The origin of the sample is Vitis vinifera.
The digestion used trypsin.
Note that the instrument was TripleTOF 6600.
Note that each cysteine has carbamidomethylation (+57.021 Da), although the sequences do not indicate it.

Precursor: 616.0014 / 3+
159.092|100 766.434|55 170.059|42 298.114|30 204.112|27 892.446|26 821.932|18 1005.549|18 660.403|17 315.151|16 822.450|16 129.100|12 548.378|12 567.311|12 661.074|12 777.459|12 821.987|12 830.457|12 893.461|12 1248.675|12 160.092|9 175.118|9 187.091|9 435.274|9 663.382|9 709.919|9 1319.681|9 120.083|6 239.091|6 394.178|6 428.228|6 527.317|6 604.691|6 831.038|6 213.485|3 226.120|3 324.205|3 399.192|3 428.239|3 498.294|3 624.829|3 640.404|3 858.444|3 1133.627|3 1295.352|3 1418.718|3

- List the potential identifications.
  - WQLVADKIDNDLFIR, probability 0.99

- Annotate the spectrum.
  159.09: immonium W; 766.43: y13(2+); 298.11: b2-NH3; 892.45: y7; 821.93: y14-NH3(2+); 1005.55: y8; 315.15: b2; 567.31: y9(2+); 830.46: y14(2+); 893.46: y7+i; 1248.68: y10; 160.09: immonium W+i; 175.12: y1; 435.27: y3; 663.38: y5; 1319.68: y11; 120.08: immonium F; 428.23: b3; 527.32: b4; 624.83: y10(2+); 1133.63: y9; 1418.72: y12